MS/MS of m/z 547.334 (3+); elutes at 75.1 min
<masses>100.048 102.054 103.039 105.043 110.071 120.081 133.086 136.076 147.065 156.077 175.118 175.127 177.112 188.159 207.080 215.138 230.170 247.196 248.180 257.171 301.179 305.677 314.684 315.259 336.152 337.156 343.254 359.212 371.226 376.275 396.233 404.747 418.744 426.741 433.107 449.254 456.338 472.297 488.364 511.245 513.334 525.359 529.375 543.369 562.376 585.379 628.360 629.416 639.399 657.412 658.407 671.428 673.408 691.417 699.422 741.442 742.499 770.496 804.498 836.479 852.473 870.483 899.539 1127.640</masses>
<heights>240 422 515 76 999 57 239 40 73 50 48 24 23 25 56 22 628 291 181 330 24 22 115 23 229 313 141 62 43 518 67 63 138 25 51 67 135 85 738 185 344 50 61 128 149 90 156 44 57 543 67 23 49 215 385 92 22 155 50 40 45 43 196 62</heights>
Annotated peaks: 376.275 y1, 513.334 y2, 257.171 y2^2, 628.360 y3, 314.684 y3^2, 741.442 y4, 371.226 y4^2, 870.483 y5, 343.254 b1, 456.338 b2, 543.369 b3, 657.412 b4, 770.496 b5, 899.539 b6, 1127.640 b8, 852.473 y5-H2O, 426.741 y5-H2O^2, 525.359 b3-H2O, 639.399 b4-H2O, 315.259 a1, 629.416 a4, 742.499 a5, 102.054 immonium E, 110.071 immonium H, 230.170 whole tag
Best match: (+229.16)-IISNIELN(+0.98)HK(+229.16)
How sure: 0.99
Formula: C68[13C]8H128N16[15N]2O21; Calculated mass: 1638.9711 Da; Intensity explained: 51%; Cleavages seen: 9 of 9; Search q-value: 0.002

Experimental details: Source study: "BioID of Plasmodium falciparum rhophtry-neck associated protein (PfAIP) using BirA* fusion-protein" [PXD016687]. The sample was prepared from Plasmodium falciparum. Sample conditions: material: schizont-infected erythrocytes; genotype: PfAIP-2xFKBP-GFP with mCherry-FRB-BirA* ligase; extract: streptavidin enrichment of biotinylated proteins; method: TMT labelling, nanoLC-MS/MS Q Exactive Plus, positive DDA; mixed samples: rapalog-treated and untreated. Enzymatic digestion was performed using trypsin.